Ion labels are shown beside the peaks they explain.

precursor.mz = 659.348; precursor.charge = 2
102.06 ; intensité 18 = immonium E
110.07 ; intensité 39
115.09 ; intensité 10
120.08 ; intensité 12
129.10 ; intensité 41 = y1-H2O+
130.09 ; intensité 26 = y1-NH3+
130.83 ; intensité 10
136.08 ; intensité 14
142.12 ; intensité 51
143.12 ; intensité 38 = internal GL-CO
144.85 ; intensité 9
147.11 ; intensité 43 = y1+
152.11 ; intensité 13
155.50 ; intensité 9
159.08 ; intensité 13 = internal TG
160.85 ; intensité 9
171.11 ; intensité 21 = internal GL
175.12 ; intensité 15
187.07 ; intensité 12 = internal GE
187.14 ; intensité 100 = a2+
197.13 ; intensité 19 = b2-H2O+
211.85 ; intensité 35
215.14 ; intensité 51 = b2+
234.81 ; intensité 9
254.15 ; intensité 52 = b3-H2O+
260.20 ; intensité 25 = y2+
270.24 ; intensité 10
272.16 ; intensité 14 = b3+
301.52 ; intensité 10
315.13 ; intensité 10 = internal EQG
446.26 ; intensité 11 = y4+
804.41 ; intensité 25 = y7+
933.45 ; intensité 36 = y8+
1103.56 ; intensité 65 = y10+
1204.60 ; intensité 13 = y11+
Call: ITGLETEQGELK - 0.99
Elemental formula: C56H96N14O22; Explained intensity: 71%; Bonds covered: 8 of 11; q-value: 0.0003; Source protein: NAD(P)/FAD-dependent oxidoreductase (H16_A2891, Q0K7Q4); Measured neutral mass: 1316.681 Da; Order not shown by the fragments: T6-Q8, G9-E10

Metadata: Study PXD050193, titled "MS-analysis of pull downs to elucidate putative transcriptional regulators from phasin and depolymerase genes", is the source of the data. Sample source (organism): Cupriavidus necator H16. Sample details: strain: Re2058/pCB113 (derived from H16); material: promoter pull-down eluate from crude protein extract; medium: mineral salts medium with canola oil and urea; treatment: promoter DNA pull-down. The enzyme used for digestion was trypsin. Recorded on Q Exactive HF. Where isotope peaks gave a fragment's charge, it was converted to its singly charged m/z.